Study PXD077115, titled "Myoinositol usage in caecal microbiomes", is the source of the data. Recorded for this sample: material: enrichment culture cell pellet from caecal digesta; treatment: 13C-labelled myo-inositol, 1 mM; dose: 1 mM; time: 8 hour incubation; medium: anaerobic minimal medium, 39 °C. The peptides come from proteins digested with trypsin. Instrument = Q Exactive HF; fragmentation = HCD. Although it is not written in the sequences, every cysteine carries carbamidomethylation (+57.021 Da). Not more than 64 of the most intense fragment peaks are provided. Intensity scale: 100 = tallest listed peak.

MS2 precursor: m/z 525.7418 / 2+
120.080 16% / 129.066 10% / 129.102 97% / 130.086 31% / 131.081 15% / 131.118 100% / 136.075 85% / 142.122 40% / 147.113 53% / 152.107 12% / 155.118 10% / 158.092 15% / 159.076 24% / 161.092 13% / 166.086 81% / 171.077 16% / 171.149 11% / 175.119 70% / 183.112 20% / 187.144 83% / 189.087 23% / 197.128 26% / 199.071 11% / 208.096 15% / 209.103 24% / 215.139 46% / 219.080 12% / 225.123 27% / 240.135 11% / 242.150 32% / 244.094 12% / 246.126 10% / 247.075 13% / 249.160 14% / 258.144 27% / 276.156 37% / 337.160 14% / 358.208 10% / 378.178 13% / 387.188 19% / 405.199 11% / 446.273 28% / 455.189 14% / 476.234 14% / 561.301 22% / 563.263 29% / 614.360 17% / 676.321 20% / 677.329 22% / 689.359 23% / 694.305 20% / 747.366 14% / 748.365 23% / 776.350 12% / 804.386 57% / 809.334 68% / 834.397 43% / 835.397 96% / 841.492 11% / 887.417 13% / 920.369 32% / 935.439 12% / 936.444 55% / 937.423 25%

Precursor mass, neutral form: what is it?
Take the m/z, subtract 1.00728, multiply what remains by 2, and you get 1049.469 Da.

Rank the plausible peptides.
LQDMSAEEK [very strong, 99%]

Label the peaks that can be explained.
| m/z | ion |
|---|---|
| 147.113 | y1 |
| 276.156 | y2 |
| 405.199 | y3 |
| 476.234 | y4 |
| 563.263 | y5 |
| 694.305 | y6 |
| 809.334 | y7 |
| 242.150 | b2 |
| 129.102 | y1-H2O |
| 130.086 | y1-NH3 |
| 258.144 | y2-H2O |
| 387.188 | y3-H2O |
| 920.369 | y8-NH3 |
| 225.123 | b2-NH3 |
Looks chimeric with: ITSADDAVTR (2+), giving y1 175.119, b2 215.139, y4 446.273, y5 561.301, y6 676.321, y7 747.366, y8 834.397, y9 935.439